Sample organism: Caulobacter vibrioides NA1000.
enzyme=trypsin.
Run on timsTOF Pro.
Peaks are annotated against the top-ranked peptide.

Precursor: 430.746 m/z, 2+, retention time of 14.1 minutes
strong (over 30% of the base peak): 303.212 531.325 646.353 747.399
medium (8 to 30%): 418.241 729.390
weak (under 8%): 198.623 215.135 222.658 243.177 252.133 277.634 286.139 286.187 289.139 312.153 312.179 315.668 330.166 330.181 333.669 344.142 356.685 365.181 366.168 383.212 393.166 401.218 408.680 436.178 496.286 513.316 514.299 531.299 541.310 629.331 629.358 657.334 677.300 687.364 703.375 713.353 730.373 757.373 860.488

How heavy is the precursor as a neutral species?
859.477 Da. Working: subtract the proton mass 1.00728 from the m/z, then multiply by 2.

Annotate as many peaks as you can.
mz,ion
303.212,y2+ +KR
418.241,y3+ +D
531.325,y4+ +L
646.353,y5+ +D
747.399,y6+ +T
330.166,b3+ +ITD
286.187,y2-NH3+
401.218,y3-NH3+
513.316,y4-H2O+
514.299,y4-NH3+
629.331,y5-NH3+
729.390,y6-H2O+
730.373,y6-NH3+
312.153,b3-H2O+
860.488,precursor+

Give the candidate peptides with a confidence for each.
ITDLDKR - 99%

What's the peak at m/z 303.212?
m/z 303.212: y2+, the last 2 residues (KR), charge 1+.